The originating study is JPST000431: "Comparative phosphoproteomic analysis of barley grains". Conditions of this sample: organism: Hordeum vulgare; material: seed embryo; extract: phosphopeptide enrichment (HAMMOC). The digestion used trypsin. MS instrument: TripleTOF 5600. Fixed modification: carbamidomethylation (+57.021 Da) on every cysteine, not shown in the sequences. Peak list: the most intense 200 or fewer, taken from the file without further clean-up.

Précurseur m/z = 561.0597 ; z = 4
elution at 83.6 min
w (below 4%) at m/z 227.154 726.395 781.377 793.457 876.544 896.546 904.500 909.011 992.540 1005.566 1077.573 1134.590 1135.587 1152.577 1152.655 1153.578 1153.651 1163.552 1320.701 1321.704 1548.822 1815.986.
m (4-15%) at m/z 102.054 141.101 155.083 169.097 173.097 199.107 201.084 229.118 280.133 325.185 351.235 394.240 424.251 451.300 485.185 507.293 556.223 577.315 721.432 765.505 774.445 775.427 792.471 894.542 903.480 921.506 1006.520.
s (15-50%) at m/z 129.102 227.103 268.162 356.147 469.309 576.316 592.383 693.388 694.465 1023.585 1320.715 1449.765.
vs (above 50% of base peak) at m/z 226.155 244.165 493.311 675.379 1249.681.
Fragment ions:
102.054 → a1
129.102 → y1-H2O
141.101 → int. AP-CO
169.097 → int. AP
199.107 → int. PE-CO
201.084 → b2
226.155 → y2-H2O
227.103 → int. PE
229.118 → int. VE
244.165 → y2
280.133 → b3-H2O
356.147 → int. PEE
451.300 → y4-H2O
469.309 → y4
485.185 → int. PEEE
493.311 → int. PKPAV
556.223 → int. PEEEA
576.316 → b6-H2O
577.315 → b6-H2O+i
592.383 → int. PKPAVV
675.379 → b7-H2O
693.388 → b7
694.465 → y6
765.505 → y7
774.445 → b8-H2O
775.427 → b8-NH3
792.471 → b8
876.544 → y8-H2O
894.542 → y8
903.480 → b9-H2O
921.506 → b9
992.540 → b10
1005.566 → y9-H2O
1023.585 → y9
1249.681 → y11
1320.715 → y12
1449.765 → y13
1548.822 → y14
1815.986 → y17
Ranked matches:
* EAPKPAVVEAPEEEAPKPKPK 99%
Mods: none
Chemical formula: C101H165N25O32
Precursor error: +2.0 ppm
Matched intensity: 86%
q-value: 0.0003